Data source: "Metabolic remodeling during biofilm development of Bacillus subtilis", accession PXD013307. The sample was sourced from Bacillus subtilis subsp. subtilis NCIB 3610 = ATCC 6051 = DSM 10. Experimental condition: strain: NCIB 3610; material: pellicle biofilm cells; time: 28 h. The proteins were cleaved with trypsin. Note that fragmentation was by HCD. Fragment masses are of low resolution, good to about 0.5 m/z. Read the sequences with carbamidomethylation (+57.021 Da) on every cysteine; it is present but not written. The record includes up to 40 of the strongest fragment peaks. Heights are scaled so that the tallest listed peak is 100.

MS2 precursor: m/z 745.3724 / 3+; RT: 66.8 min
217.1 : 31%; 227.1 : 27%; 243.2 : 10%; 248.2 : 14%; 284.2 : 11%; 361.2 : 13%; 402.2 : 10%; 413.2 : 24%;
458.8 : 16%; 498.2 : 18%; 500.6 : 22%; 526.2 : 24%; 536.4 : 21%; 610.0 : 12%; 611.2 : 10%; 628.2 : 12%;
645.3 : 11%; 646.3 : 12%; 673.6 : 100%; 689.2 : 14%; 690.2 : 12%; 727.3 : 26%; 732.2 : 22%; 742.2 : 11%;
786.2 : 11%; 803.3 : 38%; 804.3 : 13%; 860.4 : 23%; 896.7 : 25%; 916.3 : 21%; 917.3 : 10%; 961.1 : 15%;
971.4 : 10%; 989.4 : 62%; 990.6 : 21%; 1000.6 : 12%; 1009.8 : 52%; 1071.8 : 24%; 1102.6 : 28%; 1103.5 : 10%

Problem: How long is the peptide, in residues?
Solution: A total of 19 residues.

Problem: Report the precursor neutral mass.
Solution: By the relation M = (m/z − 1.00728) × 3, M is 2233.095 Da.

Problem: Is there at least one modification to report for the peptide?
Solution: None to report.

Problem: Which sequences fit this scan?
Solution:
1. TDPEGEIYNLIEQSFHLTK (confident)

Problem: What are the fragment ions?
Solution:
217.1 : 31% b2; 227.1 : 27% unknown; 243.2 : 10% unknown; 248.2 : 14% y2; 284.2 : 11% unknown; 361.2 : 13% y3; 402.2 : 10% unknown; 413.2 : 24% unknown;
458.8 : 16% unknown; 498.2 : 18% y4; 500.6 : 22% unknown; 526.2 : 24% unknown; 536.4 : 21% unknown; 610.0 : 12% unknown; 611.2 : 10% unknown; 628.2 : 12% unknown;
645.3 : 11% y5; 646.3 : 12% unknown; 673.6 : 100% y17^3+; 689.2 : 14% unknown; 690.2 : 12% unknown; 727.3 : 26% unknown; 732.2 : 22% y6; 742.2 : 11% b7;
786.2 : 11% unknown; 803.3 : 38% y13^2+; 804.3 : 13% unknown; 860.4 : 23% y7; 896.7 : 25% y15^2+; 916.3 : 21% unknown; 917.3 : 10% unknown; 961.1 : 15% y16^2+;
971.4 : 10% y8-H2O; 989.4 : 62% y8; 990.6 : 21% y8 iso1; 1000.6 : 12% y17-H2O^2+; 1009.8 : 52% y17^2+; 1071.8 : 24% unknown; 1102.6 : 28% y9; 1103.5 : 10% y9 iso1

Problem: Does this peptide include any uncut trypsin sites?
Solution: None were missed.

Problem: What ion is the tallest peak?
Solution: The peak at m/z 673.6 is y17^3+: the last 17 residues (PEGEIYNLIEQSFHLTK), charge 3+.